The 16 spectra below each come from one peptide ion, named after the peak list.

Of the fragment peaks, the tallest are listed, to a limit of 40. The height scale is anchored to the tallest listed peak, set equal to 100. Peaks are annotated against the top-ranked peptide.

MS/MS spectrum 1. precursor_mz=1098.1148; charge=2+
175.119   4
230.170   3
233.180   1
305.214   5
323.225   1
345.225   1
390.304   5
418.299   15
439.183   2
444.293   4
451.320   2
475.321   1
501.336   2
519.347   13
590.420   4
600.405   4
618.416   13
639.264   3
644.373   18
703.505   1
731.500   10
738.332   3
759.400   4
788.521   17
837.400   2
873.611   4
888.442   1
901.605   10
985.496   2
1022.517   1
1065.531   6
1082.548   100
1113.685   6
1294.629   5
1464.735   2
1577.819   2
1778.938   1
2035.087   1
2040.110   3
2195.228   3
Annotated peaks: y1 at 175.119; y3 at 345.225; y4 at 444.293; y6 at 644.373; y7 at 759.400; y8 at 888.442; y9 at 985.496; y10 at 1082.548; y12 at 1294.629; y14 at 1464.735; y15 at 1577.819; b1 at 418.299; b2 at 519.347; b3 at 618.416; b4 at 731.500; b5 at 788.521; b6 at 901.605; b8 at 1113.685; y10-NH3 at 1065.531; b2-H2O at 501.336; b3-H2O at 600.405; a1 at 390.304; a3 at 590.420; a4 at 703.505; a6 at 873.611; precursor at 2195.228; internal DPPE at 439.183; internal PPEDAE at 639.264; whole tag at 305.214
Candidate sequences:
* (+304.21)-LTVLGLPDPPEDAEVVAR (prob. 99%)
Measured neutral mass: 2194.215 Da

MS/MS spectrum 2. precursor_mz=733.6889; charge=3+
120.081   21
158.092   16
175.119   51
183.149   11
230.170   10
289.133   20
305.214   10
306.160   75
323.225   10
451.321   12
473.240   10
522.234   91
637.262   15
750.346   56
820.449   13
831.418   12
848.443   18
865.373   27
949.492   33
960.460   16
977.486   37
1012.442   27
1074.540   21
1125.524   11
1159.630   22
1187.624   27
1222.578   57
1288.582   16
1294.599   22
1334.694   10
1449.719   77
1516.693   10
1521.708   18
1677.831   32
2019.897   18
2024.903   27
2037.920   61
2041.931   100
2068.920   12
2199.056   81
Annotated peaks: y1 at 175.119; y2 at 306.160; y4 at 522.234; y5 at 637.262; y6 at 750.346; y7 at 865.373; y8 at 1012.442; y9 at 1125.524; y10 at 1222.578; b4 at 848.443; b5 at 977.486; b6 at 1074.540; b7 at 1187.624; b8 at 1334.694; b9 at 1449.719; b11 at 1677.831; y1-NH3 at 158.092; y2-NH3 at 289.133; b4-NH3 at 831.418; b5-NH3 at 960.460; a4 at 820.449; a5 at 949.492; a7 at 1159.630; precursor at 2199.056; internal PLFD at 473.240; immonium F at 120.081; whole tag at 305.214
Candidate sequences:
* (+304.21)-EREEEPLFDIDSEMR (prob. 99%)
Measured neutral mass: 2198.045 Da

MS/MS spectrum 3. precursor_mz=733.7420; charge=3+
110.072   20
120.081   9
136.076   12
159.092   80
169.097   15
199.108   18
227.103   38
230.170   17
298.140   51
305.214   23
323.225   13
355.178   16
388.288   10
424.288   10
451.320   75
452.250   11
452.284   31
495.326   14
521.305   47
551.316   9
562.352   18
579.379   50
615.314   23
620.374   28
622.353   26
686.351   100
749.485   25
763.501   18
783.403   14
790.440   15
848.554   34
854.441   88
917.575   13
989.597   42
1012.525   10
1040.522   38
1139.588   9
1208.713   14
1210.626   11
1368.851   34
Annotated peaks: y1 at 451.320; y2 at 579.379; y4 at 763.501; y6 at 989.597; b1 at 452.250; b2 at 615.314; b3 at 686.351; b4 at 783.403; b5 at 854.441; b6 at 1040.522; b7 at 1139.588; b8 at 1210.626; y2-NH3 at 562.352; b2-CH4SO at 551.316; b3-CH4SO at 622.353; b5-CH4SO at 790.440; a6 at 1012.525; internal AP at 169.097; internal PE-CO at 199.108; internal PE at 227.103; internal APE at 298.140; internal PAW at 355.178; immonium Y at 136.076; immonium W at 159.092; whole tag at 305.214
Candidate sequences:
* (+304.21)-M(+15.99)YAPAWVAPEALQK(+304.21) (prob. 99%)
Measured neutral mass: 2198.204 Da

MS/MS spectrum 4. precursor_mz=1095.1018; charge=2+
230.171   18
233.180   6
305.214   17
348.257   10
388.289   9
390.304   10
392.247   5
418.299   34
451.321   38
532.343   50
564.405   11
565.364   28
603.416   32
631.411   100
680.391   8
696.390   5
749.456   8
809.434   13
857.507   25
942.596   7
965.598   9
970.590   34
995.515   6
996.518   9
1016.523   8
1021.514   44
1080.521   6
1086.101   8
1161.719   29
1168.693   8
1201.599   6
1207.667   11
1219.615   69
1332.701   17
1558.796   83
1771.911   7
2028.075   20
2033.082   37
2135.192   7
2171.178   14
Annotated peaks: y1 at 451.321; y2 at 565.364; y3 at 680.391; y4 at 809.434; y6 at 1021.514; y8 at 1219.615; y9 at 1332.701; y11 at 1558.796; y13 at 1771.911; b1 at 418.299; b2 at 532.343; b3 at 631.411; b5 at 857.507; b6 at 970.590; b8 at 1168.693; y8-H2O at 1201.599; a1 at 390.304; a3 at 603.416; a6 at 942.596; precursor-H2O²⁺ at 1086.101; whole tag at 305.214
Candidate sequences:
* (+304.21)-INVPELPTPDEDNK(+304.21) (prob. 99%)
Measured neutral mass: 2188.189 Da

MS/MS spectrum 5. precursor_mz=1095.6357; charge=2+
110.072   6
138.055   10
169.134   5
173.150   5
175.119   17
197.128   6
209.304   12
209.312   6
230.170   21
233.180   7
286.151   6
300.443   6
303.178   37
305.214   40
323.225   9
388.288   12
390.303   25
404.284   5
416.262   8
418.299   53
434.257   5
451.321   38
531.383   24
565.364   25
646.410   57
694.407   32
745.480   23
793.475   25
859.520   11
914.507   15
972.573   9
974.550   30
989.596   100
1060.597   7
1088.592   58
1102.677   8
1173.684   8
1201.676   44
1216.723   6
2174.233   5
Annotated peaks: y1 at 451.321; y2 at 565.364; y3 at 694.407; y4 at 793.475; y6 at 989.596; y7 at 1102.677; y8 at 1216.723; b1 at 418.299; b2 at 531.383; b3 at 646.410; b4 at 745.480; b5 at 859.520; b6 at 974.550; b7 at 1088.592; b8 at 1201.676; y6-NH3 at 972.573; a1 at 390.303; a7 at 1060.597; a8 at 1173.684; internal PV-CO at 169.134; internal PV at 197.128; whole tag at 305.214
Candidate sequences:
* (+304.21)-ILDVNDNIPVVENK(+304.21) (prob. 99%)
Measured neutral mass: 2189.257 Da

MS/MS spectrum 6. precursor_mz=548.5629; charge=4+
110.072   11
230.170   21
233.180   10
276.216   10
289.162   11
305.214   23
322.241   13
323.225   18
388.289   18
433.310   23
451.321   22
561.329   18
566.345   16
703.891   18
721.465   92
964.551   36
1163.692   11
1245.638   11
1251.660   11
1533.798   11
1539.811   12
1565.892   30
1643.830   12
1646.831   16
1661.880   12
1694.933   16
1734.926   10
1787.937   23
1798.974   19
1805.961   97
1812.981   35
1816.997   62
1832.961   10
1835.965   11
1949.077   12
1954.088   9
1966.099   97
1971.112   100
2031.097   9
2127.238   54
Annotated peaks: y1 at 451.321; y4 at 721.465; y6 at 964.551; y1-H2O at 433.310; b5-CH4SO at 1163.692; whole tag at 305.214
Candidate sequences:
* (+304.21)-M(+15.99)VEK(+304.21)DQDGGRK(+304.21) (prob. 90%)
Measured neutral mass: 2190.222 Da

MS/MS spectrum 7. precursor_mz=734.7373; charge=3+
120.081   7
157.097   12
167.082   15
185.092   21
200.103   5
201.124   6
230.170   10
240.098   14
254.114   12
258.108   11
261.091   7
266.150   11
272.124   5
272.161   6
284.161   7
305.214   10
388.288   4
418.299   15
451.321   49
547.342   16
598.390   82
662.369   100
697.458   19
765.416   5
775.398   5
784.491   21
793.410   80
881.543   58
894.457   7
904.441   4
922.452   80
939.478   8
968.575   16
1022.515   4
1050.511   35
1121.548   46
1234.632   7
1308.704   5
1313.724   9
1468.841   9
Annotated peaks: y1 at 451.321; y2 at 598.390; y3 at 697.458; y4 at 784.491; y5 at 881.543; y6 at 968.575; b1 at 418.299; b2 at 547.342; b3 at 662.369; b4 at 793.410; b5 at 922.452; b6 at 1050.511; b7 at 1121.548; b8 at 1234.632; b4-H2O at 775.398; b5-H2O at 904.441; a4 at 765.416; a5 at 894.457; a6 at 1022.515; internal SP-CO at 157.097; internal SP-H2O at 167.082; internal SP at 185.092; internal QA at 200.103; internal LS at 201.124; internal EQ-H2O at 240.098; internal SPS-H2O at 254.114; internal EQ at 258.108; internal ME at 261.091; internal PSV-H2O at 266.150; internal SPS at 272.124; internal ALS at 272.161; internal PSV at 284.161; immonium F at 120.081; whole tag at 305.214
Candidate sequences:
* (+304.21)-LEDMEQALSPSVFK(+304.21) (prob. 99%)
Measured neutral mass: 2201.190 Da

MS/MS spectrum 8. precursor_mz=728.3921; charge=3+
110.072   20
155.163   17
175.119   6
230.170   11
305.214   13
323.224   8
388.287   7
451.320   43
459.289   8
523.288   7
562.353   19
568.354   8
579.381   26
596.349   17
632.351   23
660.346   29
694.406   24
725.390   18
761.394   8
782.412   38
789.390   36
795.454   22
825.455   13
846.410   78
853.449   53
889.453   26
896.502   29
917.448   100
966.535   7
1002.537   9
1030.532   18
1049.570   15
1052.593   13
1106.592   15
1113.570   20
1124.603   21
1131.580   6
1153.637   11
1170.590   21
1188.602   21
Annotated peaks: y1 at 451.320; y2 at 579.381; y3 at 694.406; y4 at 795.454; y5 at 896.502; y7 at 1052.593; y8 at 1153.637; b2 at 523.288; b3 at 660.346; b4 at 789.390; b5 at 846.410; b6 at 917.448; b7 at 1030.532; b8 at 1131.580; b9 at 1188.602; y2-NH3 at 562.353; b2-CH4SO at 459.289; b3-CH4SO at 596.349; b4-CH4SO at 725.390; b5-CH4SO at 782.412; b6-CH4SO at 853.449; b7-CH4SO at 966.535; b8-H2O at 1113.570; b9-CH4SO at 1124.603; b9-H2O at 1170.590; a3 at 632.351; a4 at 761.394; a6 at 889.453; a7 at 1002.537; immonium H at 110.072; whole tag at 305.214
Candidate sequences:
* (+304.21)-M(+15.99)AHEGALTGVTTDQK(+304.21) (prob. 99%)
Measured neutral mass: 2182.154 Da

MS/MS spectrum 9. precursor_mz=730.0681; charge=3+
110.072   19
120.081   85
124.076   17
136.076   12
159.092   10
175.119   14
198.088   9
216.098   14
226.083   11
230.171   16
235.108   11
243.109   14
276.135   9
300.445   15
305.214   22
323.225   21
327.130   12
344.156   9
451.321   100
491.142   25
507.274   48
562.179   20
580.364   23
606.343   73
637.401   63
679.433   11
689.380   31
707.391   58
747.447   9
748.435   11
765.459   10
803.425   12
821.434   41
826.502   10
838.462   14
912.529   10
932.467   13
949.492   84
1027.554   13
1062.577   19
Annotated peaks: y1 at 451.321; y2 at 637.401; y3 at 765.459; y4 at 912.529; y5 at 1027.554; b2 at 507.274; b3 at 606.343; b4 at 707.391; b5 at 821.434; b6 at 949.492; b7 at 1062.577; y3-H2O at 747.447; y3-NH3 at 748.435; b4-H2O at 689.380; b5-H2O at 803.425; b6-NH3 at 932.467; internal TN-H2O at 198.088; internal TN at 216.098; internal NQ at 243.109; internal FQ at 276.135; internal TNQ at 344.156; immonium F at 120.081; immonium W at 159.092; whole tag at 305.214
Candidate sequences:
* (+304.21)-SDVTNQLVDFQWK(+304.21) (prob. 99%)
Measured neutral mass: 2187.182 Da

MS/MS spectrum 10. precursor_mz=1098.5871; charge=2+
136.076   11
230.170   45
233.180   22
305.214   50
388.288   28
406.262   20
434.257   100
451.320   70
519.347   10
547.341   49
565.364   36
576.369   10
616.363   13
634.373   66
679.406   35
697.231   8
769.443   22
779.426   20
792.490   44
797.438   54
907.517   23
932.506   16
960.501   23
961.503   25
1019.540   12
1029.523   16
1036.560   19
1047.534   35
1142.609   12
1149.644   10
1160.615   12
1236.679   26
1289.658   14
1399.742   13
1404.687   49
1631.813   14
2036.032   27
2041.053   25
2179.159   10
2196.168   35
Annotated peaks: y1 at 451.320; y2 at 565.364; y3 at 679.406; y4 at 792.490; y5 at 907.517; y6 at 1036.560; y7 at 1149.644; y8 at 1236.679; y9 at 1399.742; b1 at 434.257; b2 at 547.341; b3 at 634.373; b4 at 797.438; b5 at 960.501; b6 at 1047.534; b7 at 1160.615; b8 at 1289.658; b9 at 1404.687; b11 at 1631.813; y6-NH3 at 1019.540; b3-H2O at 616.363; b4-H2O at 779.426; b6-H2O at 1029.523; b7-H2O at 1142.609; a1 at 406.262; a2 at 519.347; a4 at 769.443; a5 at 932.506; precursor at 2196.168; immonium Y at 136.076; whole tag at 305.214; b5+i at 961.503
Candidate sequences:
* (+304.21)-ELSYYSLEDLNNK(+304.21) (prob. 99%)
Measured neutral mass: 2195.160 Da

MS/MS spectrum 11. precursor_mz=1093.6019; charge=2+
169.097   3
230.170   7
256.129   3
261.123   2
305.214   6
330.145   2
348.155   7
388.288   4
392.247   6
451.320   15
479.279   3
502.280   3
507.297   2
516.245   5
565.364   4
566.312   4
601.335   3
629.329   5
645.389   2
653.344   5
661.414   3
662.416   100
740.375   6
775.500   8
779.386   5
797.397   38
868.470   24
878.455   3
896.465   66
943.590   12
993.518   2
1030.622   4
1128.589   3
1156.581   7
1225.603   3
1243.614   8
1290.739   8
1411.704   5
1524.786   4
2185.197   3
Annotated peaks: y1 at 451.320; y2 at 565.364; y3 at 662.416; y4 at 775.500; y6 at 943.590; y7 at 1030.622; y9 at 1290.739; b1 at 392.247; b2 at 479.279; b3 at 566.312; b4 at 653.344; b5 at 740.375; b6 at 797.397; b7 at 896.465; b8 at 993.518; b9 at 1156.581; b10 at 1243.614; b12 at 1411.704; b13 at 1524.786; y3-NH3 at 645.389; b6-H2O at 779.386; b7-H2O at 878.455; b10-H2O at 1225.603; a7 at 868.470; a9 at 1128.589; internal PA at 169.097; internal SPA at 256.129; internal PY at 261.123; internal PYS-H2O at 330.145; internal PYS at 348.155; internal PYSPA at 516.245; internal PYSPAI at 629.329; whole tag at 305.214
Candidate sequences:
* (+304.21)-SSSSSGVPYSPAIPNK(+304.21) (prob. 99%)
Measured neutral mass: 2185.189 Da

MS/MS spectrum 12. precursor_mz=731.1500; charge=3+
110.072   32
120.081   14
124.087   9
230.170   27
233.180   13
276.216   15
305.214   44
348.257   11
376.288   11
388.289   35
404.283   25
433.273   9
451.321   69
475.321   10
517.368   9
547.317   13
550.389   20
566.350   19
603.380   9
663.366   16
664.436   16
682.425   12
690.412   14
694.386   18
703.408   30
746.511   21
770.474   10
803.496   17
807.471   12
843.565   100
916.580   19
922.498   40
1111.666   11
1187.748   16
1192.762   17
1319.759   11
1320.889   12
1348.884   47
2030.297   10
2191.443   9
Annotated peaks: y1 at 451.321; y2 at 550.389; y4 at 746.511; y5 at 843.565; b1 at 404.283; b2 at 475.321; b4 at 603.380; b5 at 690.412; b6 at 803.496; b7 at 916.580; b8 at 1348.884; a1 at 376.288; a8 at 1320.889; precursor at 2191.443; whole tag at 305.214
Candidate sequences:
* (+304.21)-VAGASLLK(+304.21)PPVVK(+304.21) (prob. 99%)
Measured neutral mass: 2190.428 Da

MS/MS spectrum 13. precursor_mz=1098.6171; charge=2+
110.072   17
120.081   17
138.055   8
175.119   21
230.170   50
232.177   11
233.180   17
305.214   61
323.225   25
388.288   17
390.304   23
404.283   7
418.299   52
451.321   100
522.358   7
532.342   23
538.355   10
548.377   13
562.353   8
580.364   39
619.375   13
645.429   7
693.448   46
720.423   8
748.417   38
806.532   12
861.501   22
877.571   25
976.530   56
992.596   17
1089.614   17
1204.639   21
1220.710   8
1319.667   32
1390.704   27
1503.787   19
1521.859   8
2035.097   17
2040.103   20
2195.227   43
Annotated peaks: y1 at 451.321; y2 at 580.364; y3 at 693.448; y4 at 806.532; y5 at 877.571; y6 at 992.596; y8 at 1220.710; b1 at 418.299; b2 at 532.342; b3 at 619.375; b4 at 748.417; b5 at 861.501; b6 at 976.530; b7 at 1089.614; b8 at 1204.639; b9 at 1319.667; b10 at 1390.704; b11 at 1503.787; y2-H2O at 562.353; a1 at 390.304; a4 at 720.423; whole tag at 305.214
Candidate sequences:
* (+304.21)-LNSELDLDDAILEK(+304.21) (prob. 99%)
Measured neutral mass: 2195.220 Da

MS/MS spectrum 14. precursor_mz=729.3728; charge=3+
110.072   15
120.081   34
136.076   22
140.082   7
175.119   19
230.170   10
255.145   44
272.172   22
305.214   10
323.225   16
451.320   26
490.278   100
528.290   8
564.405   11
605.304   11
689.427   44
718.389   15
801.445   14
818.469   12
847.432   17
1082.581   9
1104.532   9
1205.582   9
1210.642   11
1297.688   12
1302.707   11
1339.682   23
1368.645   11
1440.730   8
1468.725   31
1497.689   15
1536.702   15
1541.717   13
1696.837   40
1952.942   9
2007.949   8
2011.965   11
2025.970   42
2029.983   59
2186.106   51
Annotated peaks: y1 at 175.119; y2 at 272.172; y4 at 490.278; y5 at 605.304; y6 at 718.389; y7 at 847.432; y9 at 1104.532; y10 at 1205.582; y11 at 1368.645; y12 at 1497.689; b3 at 689.427; b4 at 818.469; b6 at 1082.581; b7 at 1210.642; b8 at 1339.682; b9 at 1468.725; b11 at 1696.837; y2-NH3 at 255.145; b4-NH3 at 801.445; a9 at 1440.730; precursor at 2186.106; immonium F at 120.081; immonium Y at 136.076; whole tag at 305.214
Candidate sequences:
* (+304.21)-RLDEYTQEEIDAFPR (prob. 99%)
Measured neutral mass: 2185.097 Da

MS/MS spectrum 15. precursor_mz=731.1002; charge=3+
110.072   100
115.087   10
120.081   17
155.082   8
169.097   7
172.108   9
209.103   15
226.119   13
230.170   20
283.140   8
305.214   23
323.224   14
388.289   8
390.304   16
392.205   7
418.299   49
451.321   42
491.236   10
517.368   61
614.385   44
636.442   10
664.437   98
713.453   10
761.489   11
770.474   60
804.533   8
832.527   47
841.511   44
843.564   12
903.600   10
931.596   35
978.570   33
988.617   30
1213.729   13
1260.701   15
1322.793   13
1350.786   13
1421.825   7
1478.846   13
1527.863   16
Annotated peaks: y1 at 451.321; y2 at 614.385; y3 at 713.453; y4 at 770.474; y5 at 841.511; y6 at 978.570; y9 at 1260.701; y12 at 1527.863; b1 at 418.299; b2 at 517.368; b3 at 664.437; b4 at 761.489; b5 at 832.527; b6 at 931.596; b7 at 988.617; b9 at 1213.729; b10 at 1350.786; b11 at 1421.825; b12 at 1478.846; a1 at 390.304; a3 at 636.442; a5 at 804.533; a6 at 903.600; a10 at 1322.793; internal GP at 155.082; internal PA at 169.097; internal HA at 209.103; internal PQ at 226.119; internal GPQ at 283.140; internal PQHAG at 491.236; immonium H at 110.072; immonium F at 120.081; whole tag at 305.214
Candidate sequences:
* (+304.21)-LVFPAVGPQHAGVYK(+304.21) (prob. 99%)
Measured neutral mass: 2190.279 Da

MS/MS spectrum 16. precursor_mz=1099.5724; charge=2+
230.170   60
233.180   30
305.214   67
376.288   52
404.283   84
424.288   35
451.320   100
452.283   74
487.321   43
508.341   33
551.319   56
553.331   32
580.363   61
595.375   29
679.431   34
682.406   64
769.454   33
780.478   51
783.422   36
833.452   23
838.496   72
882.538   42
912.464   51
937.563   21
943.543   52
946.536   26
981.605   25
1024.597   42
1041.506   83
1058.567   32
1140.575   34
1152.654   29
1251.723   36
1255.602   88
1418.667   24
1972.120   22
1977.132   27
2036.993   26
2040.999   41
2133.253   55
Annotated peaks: y1 at 451.320; y2 at 580.363; y3 at 679.431; y4 at 780.478; y5 at 943.543; y6 at 1058.567; b1 at 452.283; b2 at 553.331; b4 at 783.422; b5 at 912.464; b6 at 1041.506; b7 at 1140.575; b8 at 1255.602; b9 at 1418.667; a1 at 424.288; whole tag at 305.214
Candidate sequences:
* (+304.21)-FTTEEEVDYTVEK(+304.21) (prob. 99%)
Measured neutral mass: 2197.130 Da

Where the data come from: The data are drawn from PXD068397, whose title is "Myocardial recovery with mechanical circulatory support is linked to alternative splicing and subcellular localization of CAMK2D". Origin (species): Homo sapiens. Heart tissue reduced/alkylated (TCEP, chloroacetamide), SP3 Lys-C/trypsin digestion, TiO2 then Fe-NTA phosphopeptide enrichment, TMTpro labelling, high-pH reversed-phase fractionation into 12 fractions, nanoLC C18 on Q Exactive HF-X, DDA top15 HCD. The protease used was trypsin. Analysis was carried out on Q Exactive HF-X. The software merged each recognised isotope cluster into one peak at charge 1.